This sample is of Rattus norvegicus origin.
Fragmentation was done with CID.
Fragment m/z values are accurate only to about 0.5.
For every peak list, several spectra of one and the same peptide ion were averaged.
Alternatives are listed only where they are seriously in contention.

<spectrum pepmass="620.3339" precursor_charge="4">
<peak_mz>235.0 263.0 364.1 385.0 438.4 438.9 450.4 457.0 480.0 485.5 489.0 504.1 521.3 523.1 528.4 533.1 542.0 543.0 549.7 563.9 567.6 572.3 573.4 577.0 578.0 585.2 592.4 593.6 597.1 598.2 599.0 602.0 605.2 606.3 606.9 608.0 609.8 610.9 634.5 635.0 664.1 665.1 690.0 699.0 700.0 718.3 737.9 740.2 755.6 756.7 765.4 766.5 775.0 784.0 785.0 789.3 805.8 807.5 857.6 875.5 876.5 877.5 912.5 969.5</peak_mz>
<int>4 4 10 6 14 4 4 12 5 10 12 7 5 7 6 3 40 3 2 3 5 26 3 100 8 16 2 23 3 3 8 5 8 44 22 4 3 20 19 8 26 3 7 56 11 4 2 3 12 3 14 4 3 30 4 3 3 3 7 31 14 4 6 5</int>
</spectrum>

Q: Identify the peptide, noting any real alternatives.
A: VIRPLSVFGLEDPPGGHGEVQFK
Certainty: 99%
Other candidates: none found

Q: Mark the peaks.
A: 438.4 a4 | 457.0 b8++ | 485.5 b9++ | 521.3 y4 | 542.0 b10++ | 572.3 y16+++ | 577.0 y11++ | 606.3 b11++ | 634.5 y12++ | 664.1 b12++ | 699.0 y13++ | 755.6 y14++ | 765.4 b7 | 766.5 b7 13C | 784.0 y15++ | 857.6 y16++ | 912.5 b8 | 969.5 b9

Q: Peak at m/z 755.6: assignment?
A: Ion y14++ is the peak at m/z 755.6: the last 14 residues (LEDPPGGHGEVQFK), charge 2+.